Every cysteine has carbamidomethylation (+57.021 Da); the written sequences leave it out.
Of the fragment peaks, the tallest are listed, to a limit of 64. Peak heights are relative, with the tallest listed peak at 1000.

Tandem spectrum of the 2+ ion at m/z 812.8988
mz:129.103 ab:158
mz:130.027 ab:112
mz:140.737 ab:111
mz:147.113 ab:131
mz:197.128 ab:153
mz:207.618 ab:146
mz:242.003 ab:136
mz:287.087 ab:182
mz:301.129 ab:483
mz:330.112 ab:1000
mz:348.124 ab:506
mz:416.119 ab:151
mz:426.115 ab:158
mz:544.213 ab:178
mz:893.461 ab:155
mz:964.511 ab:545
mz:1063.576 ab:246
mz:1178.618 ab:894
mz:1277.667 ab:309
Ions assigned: 129.103 y1-H2O+, 147.113 y1+, 330.112 b3-H2O+, 348.124 b3+, 544.213 b5-H2O+, 893.461 y7+, 964.511 y8+, 1063.576 y9+, 1178.618 y10+, 1277.667 y11+
Best match: EAM[Oxidation]VDVAQYINEVK (prob. 90%)
Formula: C70H113N17O25S
Monoisotopic mass: 1623.7814 Da
Precursor error: +1.0 ppm
Cleavages seen: 6 of 13
Precursor neutral mass: 1623.783 Da
Order taken from the database: E1-M3, Q8-V13

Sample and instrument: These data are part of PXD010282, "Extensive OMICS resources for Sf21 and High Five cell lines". The study's record names Spodoptera frugiperda and Trichoplusia ni. Recorded for this sample: strain: High Five; material: cells; extract: tryptic peptides, high pH reversed-phase prefractionated; method: MaxQuant Andromeda peak list, HCD FTMS. The protease here was trypsin. Multiply charged fragments may be listed at their singly charged m/z, since the data were charge-deconvoluted.